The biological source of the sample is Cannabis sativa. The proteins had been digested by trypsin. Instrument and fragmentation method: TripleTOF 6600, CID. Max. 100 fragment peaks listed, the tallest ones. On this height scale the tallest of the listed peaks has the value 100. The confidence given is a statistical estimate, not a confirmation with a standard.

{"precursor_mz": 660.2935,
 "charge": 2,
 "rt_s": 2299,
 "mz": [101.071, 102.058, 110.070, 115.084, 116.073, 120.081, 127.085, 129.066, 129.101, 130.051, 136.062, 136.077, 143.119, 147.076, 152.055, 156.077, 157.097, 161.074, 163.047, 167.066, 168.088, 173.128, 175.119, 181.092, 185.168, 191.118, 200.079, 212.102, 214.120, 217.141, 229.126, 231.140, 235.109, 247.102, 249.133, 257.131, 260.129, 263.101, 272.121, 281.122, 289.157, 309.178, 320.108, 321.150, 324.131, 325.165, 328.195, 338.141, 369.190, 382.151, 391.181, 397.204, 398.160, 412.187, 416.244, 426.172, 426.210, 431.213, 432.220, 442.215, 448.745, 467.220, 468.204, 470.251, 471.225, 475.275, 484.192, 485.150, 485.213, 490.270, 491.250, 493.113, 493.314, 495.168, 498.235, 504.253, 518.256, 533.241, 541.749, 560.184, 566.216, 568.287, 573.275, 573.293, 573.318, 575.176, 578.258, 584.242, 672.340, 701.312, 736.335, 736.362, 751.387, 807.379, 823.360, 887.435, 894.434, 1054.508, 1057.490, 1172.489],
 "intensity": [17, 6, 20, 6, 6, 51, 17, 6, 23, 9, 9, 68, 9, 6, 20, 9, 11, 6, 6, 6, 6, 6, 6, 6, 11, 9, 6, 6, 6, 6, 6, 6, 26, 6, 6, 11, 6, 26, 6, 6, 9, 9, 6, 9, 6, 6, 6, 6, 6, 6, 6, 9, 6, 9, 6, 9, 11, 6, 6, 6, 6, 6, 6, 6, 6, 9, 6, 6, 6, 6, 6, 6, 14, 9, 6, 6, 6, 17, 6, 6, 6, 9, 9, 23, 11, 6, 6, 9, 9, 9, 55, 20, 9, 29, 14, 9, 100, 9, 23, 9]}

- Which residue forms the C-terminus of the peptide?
  R, that is, arginine.

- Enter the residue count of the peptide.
  Number of residues: 10.

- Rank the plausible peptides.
  FDYSAYFHNR
ID confidence: near certain, 99%

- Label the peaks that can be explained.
  110.07: immonium H
120.08: immonium F
136.08: immonium Y
175.12: y1
235.11: a2
263.10: b2
289.16: y2
426.17: b3
566.22: b5-H2O
573.29: y4
578.26: y9-NH3++
584.24: b5
736.36: y5
807.38: y6
894.43: y7
1057.49: y8
1172.49: y9

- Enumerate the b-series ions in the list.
  b2, b3 and b5.

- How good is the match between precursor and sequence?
  The m/z calculates to 660.2938, so the error is -0.5 ppm.

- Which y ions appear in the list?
  y1, y2, y4, y5, y6, y7, y8 and y9.